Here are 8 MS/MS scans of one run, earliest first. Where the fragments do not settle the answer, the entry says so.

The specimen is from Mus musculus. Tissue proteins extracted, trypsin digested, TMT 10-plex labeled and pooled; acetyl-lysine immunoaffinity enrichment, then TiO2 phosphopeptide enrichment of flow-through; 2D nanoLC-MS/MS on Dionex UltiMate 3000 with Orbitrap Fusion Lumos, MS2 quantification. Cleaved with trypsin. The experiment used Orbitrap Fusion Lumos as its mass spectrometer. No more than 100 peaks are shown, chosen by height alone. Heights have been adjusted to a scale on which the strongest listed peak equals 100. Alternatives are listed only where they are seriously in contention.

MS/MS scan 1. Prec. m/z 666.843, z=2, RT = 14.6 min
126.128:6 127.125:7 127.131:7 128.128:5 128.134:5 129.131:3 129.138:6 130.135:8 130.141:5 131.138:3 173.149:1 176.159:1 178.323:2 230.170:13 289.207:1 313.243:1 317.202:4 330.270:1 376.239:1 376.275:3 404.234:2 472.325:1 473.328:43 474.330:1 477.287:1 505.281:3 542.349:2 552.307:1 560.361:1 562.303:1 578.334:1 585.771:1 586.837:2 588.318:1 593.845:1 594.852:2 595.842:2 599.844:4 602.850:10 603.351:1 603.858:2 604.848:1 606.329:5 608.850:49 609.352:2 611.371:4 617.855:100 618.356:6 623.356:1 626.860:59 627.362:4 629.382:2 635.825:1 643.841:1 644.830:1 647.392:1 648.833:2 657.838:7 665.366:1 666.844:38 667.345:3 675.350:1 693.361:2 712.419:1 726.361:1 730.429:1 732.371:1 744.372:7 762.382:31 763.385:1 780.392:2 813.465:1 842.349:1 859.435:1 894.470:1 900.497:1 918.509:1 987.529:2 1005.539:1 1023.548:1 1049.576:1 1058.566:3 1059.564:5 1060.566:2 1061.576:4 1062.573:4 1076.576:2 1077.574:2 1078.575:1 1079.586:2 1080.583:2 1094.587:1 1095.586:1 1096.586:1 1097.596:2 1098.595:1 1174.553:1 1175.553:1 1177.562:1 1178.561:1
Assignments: 376.275 y1+, 473.328 y2+, 317.202 b1+, 404.234 b2+, 505.281 b3+, 606.329 b4+, 693.361 b5+, 542.349 y3-H3PO4+, 629.382 y4-H3PO4+, 730.429 y5-H3PO4+, 918.509 y7-H3PO4+, 588.318 b4-H2O+, 675.350 b5-H2O+, 762.382 b6-H3PO4+, 842.349 b6-H2O+, 859.435 b7-H3PO4+, 289.207 a1+, 376.239 a2+, 477.287 a3+, 578.334 a4+, 665.366 a5+, 617.855 prec-H3PO4++, 657.838 prec-H2O++, 666.844 prec++, 230.170 cleaved tag, 126.128 tag reporter, 127.125 tag reporter, 127.131 tag reporter, 128.128 tag reporter, 128.134 tag reporter, 129.131 tag reporter, 129.138 tag reporter, 130.135 tag reporter, 130.141 tag reporter, 131.138 tag reporter, 474.330 y2+ M+1, 618.356 prec-H3PO4++ M+1, 667.345 prec++ M+1, 763.385 b6-H3PO4+ M+1
Proposed peptide: [TMT6plex]-SSTTSS[Phospho]PK[TMT6plex] (99%)
PTMs: a TMT 6/10/11-plex tag on the N-terminus, phosphorylation on S6 and a TMT 6/10/11-plex tag on K8; Share of listed intensity explained: 61%; Cleavages seen: 7 of 7

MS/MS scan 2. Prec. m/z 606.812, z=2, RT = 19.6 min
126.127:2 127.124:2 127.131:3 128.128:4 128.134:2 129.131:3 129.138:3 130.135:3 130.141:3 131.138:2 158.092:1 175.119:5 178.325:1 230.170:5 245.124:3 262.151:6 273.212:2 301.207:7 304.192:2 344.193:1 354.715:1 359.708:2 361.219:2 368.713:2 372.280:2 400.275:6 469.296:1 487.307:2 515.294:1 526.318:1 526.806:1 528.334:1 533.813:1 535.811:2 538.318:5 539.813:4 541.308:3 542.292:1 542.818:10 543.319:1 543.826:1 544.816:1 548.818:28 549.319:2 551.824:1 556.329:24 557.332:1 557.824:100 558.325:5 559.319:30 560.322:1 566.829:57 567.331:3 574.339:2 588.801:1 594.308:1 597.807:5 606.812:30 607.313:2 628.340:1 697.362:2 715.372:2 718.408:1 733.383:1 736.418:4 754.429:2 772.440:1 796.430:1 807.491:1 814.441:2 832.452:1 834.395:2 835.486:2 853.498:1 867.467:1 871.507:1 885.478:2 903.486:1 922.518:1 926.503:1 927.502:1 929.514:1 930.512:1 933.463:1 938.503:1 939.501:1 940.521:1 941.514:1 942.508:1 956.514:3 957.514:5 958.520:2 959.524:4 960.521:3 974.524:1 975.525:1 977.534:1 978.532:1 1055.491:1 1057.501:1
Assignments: 175.119 y1+, 262.151 y2+, 361.219 y3+, 559.319 y5+, 301.207 b1+, 400.275 b2+, 487.307 b3+, 158.092 y1-NH3+, 245.124 y2-NH3+, 344.193 y3-NH3+, 541.308 y5-H2O+, 542.292 y5-NH3+, 628.340 y6-H3PO4+, 715.372 y7-H3PO4+, 814.441 y8-H3PO4+, 469.296 b3-H2O+, 556.329 b4-H3PO4+, 754.429 b6-H3PO4+, 834.395 b6-H2O+, 853.498 b7-H3PO4+, 933.463 b7-H2O+, 940.521 b8-H3PO4+, 273.212 a1+, 372.280 a2+, 557.824 prec-H3PO4++, 597.807 prec-H2O++, 606.812 prec++, 230.170 cleaved tag, 126.127 tag reporter, 127.124 tag reporter, 127.131 tag reporter, 128.128 tag reporter, 128.134 tag reporter, 129.131 tag reporter, 129.138 tag reporter, 130.135 tag reporter, 130.141 tag reporter, 131.138 tag reporter, 557.332 b4-H3PO4+ M+1, 558.325 prec-H3PO4++ M+1, 560.322 y5+ M+1, 607.313 prec++ M+1
Proposed peptide: [TMT6plex]-AVSS[Phospho]PTVSR (99%)
PTMs: a TMT 6/10/11-plex tag on the N-terminus and phosphorylation on S4; Share of listed intensity explained: 62%; Cleavages seen: 7 of 8

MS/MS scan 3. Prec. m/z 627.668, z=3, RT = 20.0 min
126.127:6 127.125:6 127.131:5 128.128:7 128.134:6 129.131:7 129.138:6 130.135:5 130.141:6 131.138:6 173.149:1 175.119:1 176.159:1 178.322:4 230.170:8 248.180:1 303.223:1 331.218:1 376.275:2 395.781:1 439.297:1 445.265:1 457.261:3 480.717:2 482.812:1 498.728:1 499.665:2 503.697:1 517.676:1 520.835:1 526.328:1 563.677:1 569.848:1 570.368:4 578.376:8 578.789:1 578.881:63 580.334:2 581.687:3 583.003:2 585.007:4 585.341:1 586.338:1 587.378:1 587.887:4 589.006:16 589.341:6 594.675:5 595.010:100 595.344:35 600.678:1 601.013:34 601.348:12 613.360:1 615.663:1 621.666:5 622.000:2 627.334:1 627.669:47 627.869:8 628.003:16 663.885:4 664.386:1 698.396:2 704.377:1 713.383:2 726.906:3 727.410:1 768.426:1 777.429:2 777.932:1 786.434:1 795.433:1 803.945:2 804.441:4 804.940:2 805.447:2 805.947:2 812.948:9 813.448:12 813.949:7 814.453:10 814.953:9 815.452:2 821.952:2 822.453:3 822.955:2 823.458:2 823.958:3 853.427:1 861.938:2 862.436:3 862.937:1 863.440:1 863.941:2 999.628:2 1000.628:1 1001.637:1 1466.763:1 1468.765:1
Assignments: 376.275 y1+, 395.781 y3++, 439.297 y4++, 482.812 y5++, 526.328 y6++, 569.848 y7++, 613.360 y8++, 663.885 y9++, 331.218 b1+, 698.396 y10-H3PO4++, 726.906 y11-H3PO4++, 457.261 b3-H3PO4+, 704.377 b11-H3PO4++, 303.223 a1+, 595.010 prec-H3PO4+++, 621.666 prec-H2O+++, 627.669 prec+++, 230.170 cleaved tag, 126.127 tag reporter, 127.125 tag reporter, 127.131 tag reporter, 128.128 tag reporter, 128.134 tag reporter, 129.131 tag reporter, 129.138 tag reporter, 130.135 tag reporter, 130.141 tag reporter, 131.138 tag reporter, 595.344 prec-H3PO4+++ M+1, 622.000 prec-H2O+++ M+1, 628.003 prec+++ M+1, 664.386 y9++ M+1, 727.410 y11-H3PO4++ M+1
Proposed peptide: [TMT6plex]-TGS[Phospho]TSSSSSGK[TMT6plex]K[TMT6plex] (95%)
PTMs: a TMT 6/10/11-plex tag on the N-terminus, phosphorylation on S3, a TMT 6/10/11-plex tag on K11 and a TMT 6/10/11-plex tag on K12; Share of listed intensity explained: 50%; Cleavages seen: 9 of 11

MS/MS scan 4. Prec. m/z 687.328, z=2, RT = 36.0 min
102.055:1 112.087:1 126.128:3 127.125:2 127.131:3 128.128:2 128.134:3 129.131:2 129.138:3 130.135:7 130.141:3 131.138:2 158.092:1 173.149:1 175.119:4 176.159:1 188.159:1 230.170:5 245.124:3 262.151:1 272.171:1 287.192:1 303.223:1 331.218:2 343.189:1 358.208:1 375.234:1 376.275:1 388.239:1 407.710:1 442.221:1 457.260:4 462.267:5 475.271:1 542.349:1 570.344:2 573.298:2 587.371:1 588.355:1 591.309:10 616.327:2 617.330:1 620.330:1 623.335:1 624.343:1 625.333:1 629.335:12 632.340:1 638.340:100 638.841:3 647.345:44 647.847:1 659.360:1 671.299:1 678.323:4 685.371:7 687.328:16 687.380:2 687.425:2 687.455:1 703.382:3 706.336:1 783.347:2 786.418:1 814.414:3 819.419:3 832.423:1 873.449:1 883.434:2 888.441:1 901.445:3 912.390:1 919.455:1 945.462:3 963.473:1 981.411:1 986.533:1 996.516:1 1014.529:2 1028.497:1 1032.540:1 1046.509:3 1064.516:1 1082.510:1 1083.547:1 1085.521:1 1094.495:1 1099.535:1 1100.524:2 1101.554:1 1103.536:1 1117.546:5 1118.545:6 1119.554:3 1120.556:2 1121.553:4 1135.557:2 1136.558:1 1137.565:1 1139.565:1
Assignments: 175.119 y1+, 262.151 y2+, 375.234 y3+, 462.267 y4+, 591.309 y5+, 706.336 y6+, 819.419 y7+, 331.218 b1+, 388.239 b2+, 783.347 b5+, 912.390 b6+, 158.092 y1-NH3+, 245.124 y2-NH3+, 358.208 y3-NH3+, 573.298 y5-H2O+, 888.441 y8-H3PO4+, 945.462 y9-H3PO4+, 457.260 b3-H3PO4+, 570.344 b4-H3PO4+, 685.371 b5-H3PO4+, 814.414 b6-H3PO4+, 901.445 b7-H3PO4+, 981.411 b7-H2O+, 1014.529 b8-H3PO4+, 1094.495 b8-H2O+, 1101.554 b9-H3PO4+, 303.223 a1+, 638.340 prec-H3PO4++, 678.323 prec-H2O++, 687.328 prec++, 102.055 Imm-E, 112.087 Imm-R-NH3, 230.170 cleaved tag, 126.128 tag reporter, 127.125 tag reporter, 127.131 tag reporter, 128.128 tag reporter, 128.134 tag reporter, 129.131 tag reporter, 129.138 tag reporter, 130.135 tag reporter, 130.141 tag reporter, 131.138 tag reporter, 638.841 prec-H3PO4++ M+1
Proposed peptide: [TMT6plex]-TGS[Phospho]LDESLSR (99%)
PTMs: a TMT 6/10/11-plex tag on the N-terminus and phosphorylation on S3; Share of listed intensity explained: 65%; Cleavages seen: 9 of 9

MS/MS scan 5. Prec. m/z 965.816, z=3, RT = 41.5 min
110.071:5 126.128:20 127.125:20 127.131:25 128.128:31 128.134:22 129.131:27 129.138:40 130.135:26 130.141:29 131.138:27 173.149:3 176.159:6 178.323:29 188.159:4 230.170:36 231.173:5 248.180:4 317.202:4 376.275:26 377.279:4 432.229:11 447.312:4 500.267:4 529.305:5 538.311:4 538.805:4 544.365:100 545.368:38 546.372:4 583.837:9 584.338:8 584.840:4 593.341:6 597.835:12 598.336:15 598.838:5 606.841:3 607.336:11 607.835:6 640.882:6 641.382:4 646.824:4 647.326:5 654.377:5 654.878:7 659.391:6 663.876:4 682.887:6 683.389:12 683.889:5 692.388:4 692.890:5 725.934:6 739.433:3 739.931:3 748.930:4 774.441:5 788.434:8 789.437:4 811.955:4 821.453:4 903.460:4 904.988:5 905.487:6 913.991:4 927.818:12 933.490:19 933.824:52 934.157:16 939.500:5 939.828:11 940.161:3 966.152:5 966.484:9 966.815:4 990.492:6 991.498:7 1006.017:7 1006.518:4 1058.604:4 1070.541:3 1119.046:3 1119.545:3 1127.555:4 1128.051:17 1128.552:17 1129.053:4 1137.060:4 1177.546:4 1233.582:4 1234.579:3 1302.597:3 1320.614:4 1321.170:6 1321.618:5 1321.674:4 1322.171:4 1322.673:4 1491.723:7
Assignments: 376.275 y1+, 447.312 y2+, 544.365 y3+, 659.391 y4+, 788.434 y5+, 903.460 y6+, 990.492 y7+, 1233.582 y10+, 1320.614 y11+, 317.202 b1+, 646.824 b7++, 641.382 y4-H2O+, 1302.597 y11-H2O+, 500.267 b3-H3PO4+, 529.305 b6-H3PO4++, 597.835 b7-H3PO4++, 654.377 b8-H3PO4++, 682.887 b9-H3PO4++, 739.433 b10-H3PO4++, 1127.555 b18-H3PO4++, 110.071 Imm-H, 230.170 cleaved tag, 126.128 tag reporter, 127.125 tag reporter, 127.131 tag reporter, 128.128 tag reporter, 128.134 tag reporter, 129.131 tag reporter, 129.138 tag reporter, 130.135 tag reporter, 130.141 tag reporter, 131.138 tag reporter, 231.173 cleaved tag M+1, 377.279 y1+ M+1, 545.368 y3+ M+1, 546.372 y3+ M+2, 598.336 b7-H3PO4++ M+1, 598.838 b7-H3PO4++ M+2, 647.326 b7++ M+1, 654.878 b8-H3PO4++ M+1, 739.931 b10-H3PO4++ M+1, 789.437 y5+ M+1, 991.498 y7+ M+1, 1234.579 y10+ M+1, 1321.618 y11+ M+1
Proposed peptide: [TMT6plex]-SNS[Phospho]K[TMT6plex]AEHLGLSGADSDEDPAK[TMT6plex] (99%)
PTMs: a TMT 6/10/11-plex tag on the N-terminus, phosphorylation on S3, a TMT 6/10/11-plex tag on K4 and a TMT 6/10/11-plex tag on K21; Share of listed intensity explained: 60%; Cleavages seen: 11 of 20

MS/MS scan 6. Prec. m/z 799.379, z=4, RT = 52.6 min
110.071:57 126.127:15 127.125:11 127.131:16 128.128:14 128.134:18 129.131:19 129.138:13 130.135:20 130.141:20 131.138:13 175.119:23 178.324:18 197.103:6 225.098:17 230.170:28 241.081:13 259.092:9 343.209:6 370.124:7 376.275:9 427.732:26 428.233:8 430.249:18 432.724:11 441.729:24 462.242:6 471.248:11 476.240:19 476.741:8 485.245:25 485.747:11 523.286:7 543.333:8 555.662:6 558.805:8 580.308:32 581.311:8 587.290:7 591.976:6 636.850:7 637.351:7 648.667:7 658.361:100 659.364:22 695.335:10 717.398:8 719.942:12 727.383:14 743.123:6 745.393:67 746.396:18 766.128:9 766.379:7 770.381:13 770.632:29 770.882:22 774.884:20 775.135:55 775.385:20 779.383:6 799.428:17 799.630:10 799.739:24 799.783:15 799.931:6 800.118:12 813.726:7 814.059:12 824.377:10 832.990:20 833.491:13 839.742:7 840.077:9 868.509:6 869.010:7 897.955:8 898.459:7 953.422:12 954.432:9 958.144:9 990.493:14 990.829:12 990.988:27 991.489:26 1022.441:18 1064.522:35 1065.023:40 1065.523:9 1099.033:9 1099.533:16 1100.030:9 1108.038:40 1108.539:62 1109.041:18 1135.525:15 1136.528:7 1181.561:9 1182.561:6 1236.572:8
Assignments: 175.119 y1+, 580.308 y4+, 695.335 y5+, 824.377 y6+, 953.422 y7+, 430.249 b2+, 543.333 b3+, 658.361 b4+, 745.393 b5+, 441.729 b6++, 485.245 b7++, 587.290 b9++, 591.976 b12+++, 1022.441 y8-H3PO4+, 1135.525 y9-H3PO4+, 1236.572 y10-H3PO4+, 897.955 y13-H3PO4++, 990.988 y15-H3PO4++, 1064.522 y16-H3PO4++, 1108.038 y17-H3PO4++, 727.383 b5-H2O+, 432.724 b6-H2O++, 476.240 b7-H2O++, 717.398 a5+, 774.884 prec-H3PO4++++, 197.103 internal-SH-CO, 225.098 internal-SH, 241.081 internal-EE-H2O, 259.092 internal-EE, 110.071 Imm-H, 230.170 cleaved tag, 126.127 tag reporter, 127.125 tag reporter, 127.131 tag reporter, 128.128 tag reporter, 128.134 tag reporter, 129.131 tag reporter, 129.138 tag reporter, 130.135 tag reporter, 130.141 tag reporter, 131.138 tag reporter, 476.741 b7-H2O++ M+1, 485.747 b7++ M+1, 581.311 y4+ M+1, 659.364 b4+ M+1, 746.396 b5+ M+1, 775.135 prec-H3PO4++++ M+1, 775.385 prec-H3PO4++++ M+2, 898.459 y13-H3PO4++ M+1, 954.432 y7+ M+1, 991.489 y15-H3PO4++ M+1, 1065.023 y16-H3PO4++ M+1, 1065.523 y16-H3PO4++ M+2, 1108.539 y17-H3PO4++ M+1, 1109.041 y17-H3PO4++ M+2, 1136.528 y9-H3PO4+ M+1
Proposed peptide: [TMT6plex]-AEIDSHSFGEK[TMT6plex]NSTLS[Phospho]EEDYIER (98%)
PTMs: a TMT 6/10/11-plex tag on the N-terminus, a TMT 6/10/11-plex tag on K11 and phosphorylation on S16; Share of listed intensity explained: 71%; Cleavages seen: 13 of 22

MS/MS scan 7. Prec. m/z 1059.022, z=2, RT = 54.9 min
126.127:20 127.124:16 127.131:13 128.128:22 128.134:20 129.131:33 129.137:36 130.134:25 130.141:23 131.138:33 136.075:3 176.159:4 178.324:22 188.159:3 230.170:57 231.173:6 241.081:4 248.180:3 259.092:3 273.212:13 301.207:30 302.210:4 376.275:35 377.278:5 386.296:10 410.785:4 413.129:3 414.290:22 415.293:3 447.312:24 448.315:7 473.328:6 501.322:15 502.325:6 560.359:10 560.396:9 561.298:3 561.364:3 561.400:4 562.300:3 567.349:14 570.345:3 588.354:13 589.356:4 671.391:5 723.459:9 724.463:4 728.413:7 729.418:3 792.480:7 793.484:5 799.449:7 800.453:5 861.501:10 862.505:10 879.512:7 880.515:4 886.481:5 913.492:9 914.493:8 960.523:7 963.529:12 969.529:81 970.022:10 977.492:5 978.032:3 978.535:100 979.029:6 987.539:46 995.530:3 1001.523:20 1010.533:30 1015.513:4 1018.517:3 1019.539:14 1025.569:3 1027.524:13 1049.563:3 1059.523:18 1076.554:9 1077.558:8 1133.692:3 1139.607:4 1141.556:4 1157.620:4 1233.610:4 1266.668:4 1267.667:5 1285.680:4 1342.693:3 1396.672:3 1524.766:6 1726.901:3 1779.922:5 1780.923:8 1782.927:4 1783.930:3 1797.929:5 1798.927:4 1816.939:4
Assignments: 376.275 y1+, 447.312 y2+, 560.396 y3+, 723.459 y4+, 301.207 b1+, 414.290 b2+, 501.322 b3+, 588.354 b4+, 977.492 b8+, 792.480 y5-H3PO4+, 879.512 y6-H3PO4+, 570.345 b4-H2O+, 671.391 b5-CH4SO+, 728.413 b6-CH4SO+, 799.449 b7-CH4SO+, 913.492 b8-CH4SO+, 1076.554 b9-CH4SO+, 273.212 a1+, 386.296 a2+, 473.328 a3+, 560.359 a4+, 136.075 Imm-Y, 230.170 cleaved tag, 126.127 tag reporter, 127.124 tag reporter, 127.131 tag reporter, 128.128 tag reporter, 128.134 tag reporter, 129.131 tag reporter, 129.137 tag reporter, 130.134 tag reporter, 130.141 tag reporter, 131.138 tag reporter, 231.173 cleaved tag M+1, 302.210 b1+ M+1, 377.278 y1+ M+1, 415.293 b2+ M+1, 448.315 y2+ M+1, 502.325 b3+ M+1, 561.364 a4+ M+1, 561.400 y3+ M+1, 589.356 b4+ M+1, 724.463 y4+ M+1, 729.418 b6-CH4SO+ M+1, 793.484 y5-H3PO4+ M+1, 800.453 b7-CH4SO+ M+1, 880.515 y6-H3PO4+ M+1, 914.493 b8-CH4SO+ M+1, 1077.558 b9-CH4SO+ M+1
Proposed peptide: [TMT6plex]-ALSSM[Oxidation]GANYSS[Phospho]YLAK[TMT6plex] (75%); else [TMT6plex]-ALSSM[Oxidation]GANYS[Phospho]SYLAK[TMT6plex] (15%); else [TMT6plex]-ALSSM[Oxidation]GANY[Phospho]SSYLAK[TMT6plex] (5%)
Positional isomers that this scan does not fully resolve.

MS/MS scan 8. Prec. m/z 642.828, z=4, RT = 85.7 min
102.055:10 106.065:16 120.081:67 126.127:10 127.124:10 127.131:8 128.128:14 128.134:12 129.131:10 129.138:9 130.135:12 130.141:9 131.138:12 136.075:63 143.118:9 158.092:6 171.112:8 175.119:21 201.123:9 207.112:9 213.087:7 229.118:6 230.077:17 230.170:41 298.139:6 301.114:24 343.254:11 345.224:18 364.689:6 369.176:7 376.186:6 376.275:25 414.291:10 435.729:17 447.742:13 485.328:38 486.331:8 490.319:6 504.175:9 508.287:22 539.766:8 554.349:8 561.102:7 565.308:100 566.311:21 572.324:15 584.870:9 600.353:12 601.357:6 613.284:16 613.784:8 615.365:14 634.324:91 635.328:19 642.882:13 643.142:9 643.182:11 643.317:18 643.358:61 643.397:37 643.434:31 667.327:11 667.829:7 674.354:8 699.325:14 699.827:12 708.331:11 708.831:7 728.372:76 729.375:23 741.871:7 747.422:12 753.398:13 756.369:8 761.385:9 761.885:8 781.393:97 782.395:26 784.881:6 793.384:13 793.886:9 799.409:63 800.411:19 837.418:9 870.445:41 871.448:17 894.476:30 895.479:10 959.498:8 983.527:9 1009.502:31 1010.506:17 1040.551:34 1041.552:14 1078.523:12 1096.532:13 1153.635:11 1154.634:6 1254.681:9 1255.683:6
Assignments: 175.119 y1+, 345.224 y3+, 508.287 y4+, 565.308 y5+, 728.372 y6+, 364.689 y6++, 799.409 y7+, 870.445 y8+, 435.729 y8++, 983.527 y9+, 1040.551 y10+, 1153.635 y11+, 1254.681 y12+, 343.254 b1+, 414.291 b2+, 485.328 b3+, 634.324 b4+, 781.393 b5+, 894.476 b6+, 1009.502 b7+, 1096.532 b8+, 158.092 y1-NH3+, 1078.523 b8-H2O+, 753.398 a5+, 143.118 internal-LG-CO, 171.112 internal-LG, 201.123 internal-LD-CO, 229.118 internal-LD, 376.186 internal-FLD, 120.081 Imm-F, 136.075 Imm-Y, 230.170 cleaved tag, 126.127 tag reporter, 127.124 tag reporter, 127.131 tag reporter, 128.128 tag reporter, 128.134 tag reporter, 129.131 tag reporter, 129.138 tag reporter, 130.135 tag reporter, 130.141 tag reporter, 131.138 tag reporter, 486.331 b3+ M+1, 566.311 y5+ M+1, 635.328 b4+ M+1, 729.375 y6+ M+1, 782.395 b5+ M+1, 800.411 y7+ M+1, 871.448 y8+ M+1, 895.479 b6+ M+1, 1010.506 b7+ M+1, 1041.552 y10+ M+1, 1154.634 y11+ M+1, 1255.683 y12+ M+1
Proposed peptide: [TMT6plex]-LAAC[Methylthio]FLDSM[Oxidation]ATLGLAAYGYGIR (99%)
PTMs: a TMT 6/10/11-plex tag on the N-terminus, methylthio (MMTS) blocking on C4 and oxidation on M9; Share of listed intensity explained: 68%; Cleavages seen: 19 of 21